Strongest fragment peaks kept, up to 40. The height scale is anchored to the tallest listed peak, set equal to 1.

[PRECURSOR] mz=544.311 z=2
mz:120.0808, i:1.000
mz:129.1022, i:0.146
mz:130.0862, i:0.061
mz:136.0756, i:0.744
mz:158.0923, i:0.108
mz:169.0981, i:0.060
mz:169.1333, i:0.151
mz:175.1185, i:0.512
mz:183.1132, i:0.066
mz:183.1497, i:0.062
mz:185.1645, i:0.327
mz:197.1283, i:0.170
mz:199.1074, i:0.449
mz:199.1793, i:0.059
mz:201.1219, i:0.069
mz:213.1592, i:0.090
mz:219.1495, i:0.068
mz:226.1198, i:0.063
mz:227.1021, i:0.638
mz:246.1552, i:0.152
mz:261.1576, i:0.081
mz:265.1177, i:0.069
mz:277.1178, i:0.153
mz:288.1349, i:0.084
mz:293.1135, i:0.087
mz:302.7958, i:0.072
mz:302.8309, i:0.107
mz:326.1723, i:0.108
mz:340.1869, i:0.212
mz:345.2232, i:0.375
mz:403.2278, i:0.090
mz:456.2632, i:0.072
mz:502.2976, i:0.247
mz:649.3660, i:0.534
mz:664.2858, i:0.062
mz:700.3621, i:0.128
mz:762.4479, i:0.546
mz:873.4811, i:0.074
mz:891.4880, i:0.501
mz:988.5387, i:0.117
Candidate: VPELFVVER (0.99)
Mods: none
Elemental formula: C51H82N12O14
Matched intensity: 64%
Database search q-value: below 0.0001
Source protein: Aminodeoxychorismate synthase component 1 (pabB, B4EYB9)
Protein's organism: Proteus mirabilis
Matched peaks: 120.08 is Imm-F; 158.09 is y(1)-NH3+; 169.13 is a(2)+; 175.12 is y(1)+; 197.13 is b(2)+; 199.11 is PE-CO internal; 227.10 is PE internal; 261.16 is LF internal; 326.17 is b(3)+; 340.19 is PEL internal; 403.23 is y(3)+; 502.30 is y(4)+; 649.37 is y(5)+; 762.45 is y(6)+; 873.48 is y(7)-H2O+; 891.49 is y(7)+; 988.54 is y(8)+

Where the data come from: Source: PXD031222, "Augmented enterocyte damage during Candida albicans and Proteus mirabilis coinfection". Organisms in this study: Candida albicans and Proteus mirabilis HI4320. Sample conditions: strain: HI4320; medium: KBM cell culture medium; treatment: none (unconditioned medium); time: 5 h. Enzyme used for proteolysis: trypsin. Mass spectrometer: Q Exactive HF.